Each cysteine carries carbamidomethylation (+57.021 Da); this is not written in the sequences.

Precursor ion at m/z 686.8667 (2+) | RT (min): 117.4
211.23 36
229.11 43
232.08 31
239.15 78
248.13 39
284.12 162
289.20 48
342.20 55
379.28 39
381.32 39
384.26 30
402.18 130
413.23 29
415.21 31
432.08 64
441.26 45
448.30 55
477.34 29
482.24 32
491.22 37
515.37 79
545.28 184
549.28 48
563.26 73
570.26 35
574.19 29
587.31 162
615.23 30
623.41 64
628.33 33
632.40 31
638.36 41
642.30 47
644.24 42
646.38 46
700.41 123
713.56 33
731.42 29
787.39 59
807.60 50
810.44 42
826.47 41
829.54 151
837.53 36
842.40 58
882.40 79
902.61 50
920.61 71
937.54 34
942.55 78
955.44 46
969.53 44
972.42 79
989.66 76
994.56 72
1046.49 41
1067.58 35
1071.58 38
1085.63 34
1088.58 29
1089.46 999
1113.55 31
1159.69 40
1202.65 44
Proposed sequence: AVIPANMLDAETK
How sure: 99%
Modifications: none
Molecular formula: C59H101N15O20S
Calculated monoisotopic mass: 1371.7068 Da
Bonds covered: 6 of 12
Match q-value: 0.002
Neutral mass: 1371.719 Da
Annotation: [(248.13, "y2"), (284.12, "b3"), (381.32, "b4"), (448.30, "y4"), (545.28, "y5-H2O or y10²⁺"), (549.28, "b6-NH3"), (563.26, "y5"), (810.44, "b8"), (1071.58, "y10-H2O"), (1089.46, "y10"), (1202.65, "y11")]

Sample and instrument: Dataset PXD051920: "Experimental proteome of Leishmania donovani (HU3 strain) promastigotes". The sample was taken from Leishmania donovani. Mid-log promastigotes lysed in SDS/urea buffer; S-Trap trypsin digestion or short-run SDS-PAGE in-gel digestion with trypsin or chymotrypsin; C18 desalting; nanoLC (180 min gradient, C18) on LTQ-Orbitrap Velos Pro, top-20 DDA with dynamic exclusion. Sample conditions: strain: HU3; material: promastigote cells; time: mid-logarithmic growth phase; medium: RPMI with 10% fetal bovine serum and hemin. The protease here was trypsin. The peptides were measured on LTQ Orbitrap Velos. Fragment tolerance: 0.5 m/z.